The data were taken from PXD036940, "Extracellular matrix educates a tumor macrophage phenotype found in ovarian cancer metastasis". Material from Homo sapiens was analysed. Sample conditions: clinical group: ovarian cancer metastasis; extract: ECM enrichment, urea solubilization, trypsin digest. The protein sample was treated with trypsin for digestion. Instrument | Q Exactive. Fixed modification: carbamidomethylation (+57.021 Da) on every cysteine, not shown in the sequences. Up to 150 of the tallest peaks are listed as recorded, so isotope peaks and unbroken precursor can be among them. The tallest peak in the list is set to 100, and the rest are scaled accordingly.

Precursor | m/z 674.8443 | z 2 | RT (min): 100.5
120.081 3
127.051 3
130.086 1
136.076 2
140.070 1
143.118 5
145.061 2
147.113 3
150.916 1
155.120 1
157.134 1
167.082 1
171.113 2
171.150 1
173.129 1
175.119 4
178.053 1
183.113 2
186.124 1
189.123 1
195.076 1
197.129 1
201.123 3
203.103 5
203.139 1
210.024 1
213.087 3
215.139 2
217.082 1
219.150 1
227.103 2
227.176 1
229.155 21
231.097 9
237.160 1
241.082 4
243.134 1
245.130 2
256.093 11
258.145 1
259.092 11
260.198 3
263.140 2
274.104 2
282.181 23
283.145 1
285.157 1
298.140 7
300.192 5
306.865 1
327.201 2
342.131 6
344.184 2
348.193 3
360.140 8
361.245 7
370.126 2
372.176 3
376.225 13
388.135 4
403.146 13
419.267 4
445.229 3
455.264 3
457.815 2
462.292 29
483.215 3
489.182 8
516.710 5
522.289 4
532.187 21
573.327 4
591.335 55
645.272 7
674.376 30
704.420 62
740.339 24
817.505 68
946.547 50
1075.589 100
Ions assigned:
m/z 130.086: y1-17
m/z 145.061: b1
m/z 147.113: y1
m/z 197.129: internal TL-18
m/z 203.103: internal TT
m/z 213.087: internal ET-18
m/z 215.139: internal TL
m/z 227.176: internal LL
m/z 231.097: internal ET
m/z 241.082: internal EE-18
m/z 243.134: internal EL
m/z 256.093: b2-18
m/z 259.092: internal EE
m/z 260.198: y2
m/z 274.104: b2
m/z 344.184: internal LET
m/z 361.245: y3
m/z 370.126: internal EEE-18
m/z 372.176: internal EEL
m/z 388.135: internal EEE
m/z 403.146: b3
m/z 445.229: internal LETT
m/z 462.292: y4
m/z 532.187: b4
m/z 573.327: y5-18
m/z 591.335: y5
m/z 645.272: b5
m/z 704.420: y6
m/z 817.505: y7
m/z 946.547: y8
m/z 1075.589: y9
ID: [Carbamyl]-TEEELLETTLK, probability 90%
Theoretical neutral mass: 1347.6769 Da
Error: -2.1 ppm
Intensity explained: 70%
Bond coverage: 10 of 10
Order taken from the database: none